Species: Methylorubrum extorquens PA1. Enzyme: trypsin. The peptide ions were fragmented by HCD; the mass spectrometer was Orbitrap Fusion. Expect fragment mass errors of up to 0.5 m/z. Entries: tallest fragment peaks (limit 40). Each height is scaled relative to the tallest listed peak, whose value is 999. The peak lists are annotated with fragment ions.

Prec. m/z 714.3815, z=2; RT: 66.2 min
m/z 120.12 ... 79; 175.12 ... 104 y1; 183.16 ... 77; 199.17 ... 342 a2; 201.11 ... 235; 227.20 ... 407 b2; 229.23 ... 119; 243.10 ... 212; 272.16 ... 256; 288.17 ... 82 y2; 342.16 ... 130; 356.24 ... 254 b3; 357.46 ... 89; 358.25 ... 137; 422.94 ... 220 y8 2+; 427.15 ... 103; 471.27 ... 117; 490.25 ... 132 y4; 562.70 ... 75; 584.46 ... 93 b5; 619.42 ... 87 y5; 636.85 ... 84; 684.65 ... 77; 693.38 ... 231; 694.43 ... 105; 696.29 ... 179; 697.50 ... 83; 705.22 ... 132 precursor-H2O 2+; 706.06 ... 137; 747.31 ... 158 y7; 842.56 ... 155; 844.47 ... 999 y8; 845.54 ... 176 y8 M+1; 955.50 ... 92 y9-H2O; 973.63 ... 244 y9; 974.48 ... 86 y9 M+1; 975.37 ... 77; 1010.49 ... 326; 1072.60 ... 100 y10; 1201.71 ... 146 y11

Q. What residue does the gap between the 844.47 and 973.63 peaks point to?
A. Between the peaks lies a gap of 129.16, matching glutamate (E), for which the residue mass is 129.04.

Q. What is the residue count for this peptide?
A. It has 13 residues.

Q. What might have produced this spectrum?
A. ILEVEPGAEAMLR
Match probability: 99%

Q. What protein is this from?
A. ABC transporter substrate-binding protein (KEC54_07240, A0A2N9AVN4), residues 394 to 406.